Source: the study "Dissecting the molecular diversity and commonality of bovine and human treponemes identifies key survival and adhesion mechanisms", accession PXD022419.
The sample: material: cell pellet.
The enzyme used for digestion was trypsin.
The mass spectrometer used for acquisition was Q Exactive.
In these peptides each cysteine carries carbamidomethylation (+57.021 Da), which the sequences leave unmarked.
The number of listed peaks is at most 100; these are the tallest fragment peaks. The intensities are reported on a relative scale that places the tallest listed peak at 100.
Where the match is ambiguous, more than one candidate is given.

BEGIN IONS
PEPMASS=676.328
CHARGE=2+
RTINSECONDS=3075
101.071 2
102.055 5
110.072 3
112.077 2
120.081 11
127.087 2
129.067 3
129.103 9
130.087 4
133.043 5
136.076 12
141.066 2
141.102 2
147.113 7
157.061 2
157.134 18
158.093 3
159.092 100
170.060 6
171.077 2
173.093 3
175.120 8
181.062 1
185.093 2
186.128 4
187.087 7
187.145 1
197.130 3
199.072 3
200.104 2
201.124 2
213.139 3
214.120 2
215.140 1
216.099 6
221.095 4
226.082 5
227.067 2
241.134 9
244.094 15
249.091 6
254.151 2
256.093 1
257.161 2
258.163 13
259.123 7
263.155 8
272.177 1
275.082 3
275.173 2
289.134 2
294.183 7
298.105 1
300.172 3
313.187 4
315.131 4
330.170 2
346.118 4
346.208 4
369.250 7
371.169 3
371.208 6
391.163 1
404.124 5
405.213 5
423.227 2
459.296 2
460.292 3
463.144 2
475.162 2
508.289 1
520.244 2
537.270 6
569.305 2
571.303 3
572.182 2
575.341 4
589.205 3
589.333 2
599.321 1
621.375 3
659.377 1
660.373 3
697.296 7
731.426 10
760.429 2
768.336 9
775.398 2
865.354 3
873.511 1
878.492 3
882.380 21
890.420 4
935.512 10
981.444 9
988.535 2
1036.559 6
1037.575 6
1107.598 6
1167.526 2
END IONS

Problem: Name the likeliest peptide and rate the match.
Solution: ALWVNACNEFK
How sure: 0.99

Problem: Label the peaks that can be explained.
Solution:
immonium E 102.055
immonium F 120.081
y1-H2O 129.103
y1-NH3 130.087
immonium C(cam) 133.043
y1 147.113
a2 157.134
immonium W 159.092
int. VN 214.120
int. LW-CO 272.177
int. CN 275.082
y2 294.183
int. LW 300.172
int. NAC 346.118
b3 371.208
int. NEF 391.163
int. CNE 404.124
y3-H2O 405.213
y3 423.227
int. ACNE 475.162
y4-NH3 520.244
y4 537.270
y5 697.296
y6 768.336
y7-NH3 865.354
y7 882.380
y8 981.444
y9 1167.526
Likely interfering peptide: NEATGFGVAVVMR, 2+, precursor 675.85. Ions: y1 175.120, b2 244.094, b3 315.131, y7 731.426, y8 878.492, y9 935.512, y10 1036.559, y11 1107.598